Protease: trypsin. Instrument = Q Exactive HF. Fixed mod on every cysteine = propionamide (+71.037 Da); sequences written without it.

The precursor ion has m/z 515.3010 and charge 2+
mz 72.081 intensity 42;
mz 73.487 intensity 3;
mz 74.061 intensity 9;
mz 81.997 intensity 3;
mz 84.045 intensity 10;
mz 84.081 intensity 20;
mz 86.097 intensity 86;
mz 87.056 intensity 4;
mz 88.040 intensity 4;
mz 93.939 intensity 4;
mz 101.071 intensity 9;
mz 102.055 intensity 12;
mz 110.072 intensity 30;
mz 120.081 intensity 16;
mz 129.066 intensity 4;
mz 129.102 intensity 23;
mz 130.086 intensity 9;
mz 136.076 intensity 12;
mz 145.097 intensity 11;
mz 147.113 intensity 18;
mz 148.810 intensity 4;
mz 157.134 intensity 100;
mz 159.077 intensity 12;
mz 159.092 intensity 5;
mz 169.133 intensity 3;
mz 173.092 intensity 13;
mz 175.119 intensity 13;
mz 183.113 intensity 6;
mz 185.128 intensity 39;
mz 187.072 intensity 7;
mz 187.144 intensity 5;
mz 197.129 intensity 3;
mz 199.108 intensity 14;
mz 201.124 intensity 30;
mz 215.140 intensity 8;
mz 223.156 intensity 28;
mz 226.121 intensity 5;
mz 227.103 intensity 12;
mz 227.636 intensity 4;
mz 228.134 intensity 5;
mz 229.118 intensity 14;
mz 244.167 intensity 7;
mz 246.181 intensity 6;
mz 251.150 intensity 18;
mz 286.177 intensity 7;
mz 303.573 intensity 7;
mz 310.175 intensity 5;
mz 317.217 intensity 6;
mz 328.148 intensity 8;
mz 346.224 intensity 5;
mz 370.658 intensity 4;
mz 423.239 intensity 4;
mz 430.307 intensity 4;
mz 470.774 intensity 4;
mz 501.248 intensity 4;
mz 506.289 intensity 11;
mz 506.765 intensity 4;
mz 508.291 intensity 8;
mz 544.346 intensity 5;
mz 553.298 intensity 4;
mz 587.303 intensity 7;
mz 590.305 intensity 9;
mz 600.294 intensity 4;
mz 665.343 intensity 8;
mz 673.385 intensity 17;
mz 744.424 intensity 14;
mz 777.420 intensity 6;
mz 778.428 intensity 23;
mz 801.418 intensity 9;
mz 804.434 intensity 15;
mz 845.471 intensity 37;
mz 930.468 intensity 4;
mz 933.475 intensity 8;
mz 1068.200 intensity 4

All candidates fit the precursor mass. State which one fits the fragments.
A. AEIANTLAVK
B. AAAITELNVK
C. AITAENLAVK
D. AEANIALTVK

Best fit: C
Matched b and y ion counts: 5 for A, 2 for B, 12 for C and 2 for D.

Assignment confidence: high, 99%
Marked peaks:
m/z 147.11: y_1
m/z 246.18: y_2
m/z 317.22: y_3
m/z 430.31: y_4
m/z 544.35: y_5
m/z 673.39: y_6
m/z 744.42: y_7
m/z 845.47: y_8
m/z 423.24: y_8(2+)
m/z 185.13: b_2
m/z 286.18: b_3
m/z 600.29: b_6
m/z 129.10: y_1-H2O
m/z 130.09: y_1-NH3
m/z 470.77: y_9-H2O(2+)
m/z 157.13: a_2
m/z 506.29: precursor-H2O(2+)
m/z 145.10: TA-CO internal
m/z 173.09: TA internal
m/z 187.14: IT-CO internal
m/z 197.13: IT-H2O internal
m/z 215.14: IT internal
m/z 228.13: NL internal
m/z 72.08: immonium V
m/z 74.06: immonium T
m/z 84.05: immonium E-H2O
m/z 84.08: immonium K-NH3
m/z 86.10: immonium L/I
m/z 87.06: immonium N
m/z 102.06: immonium E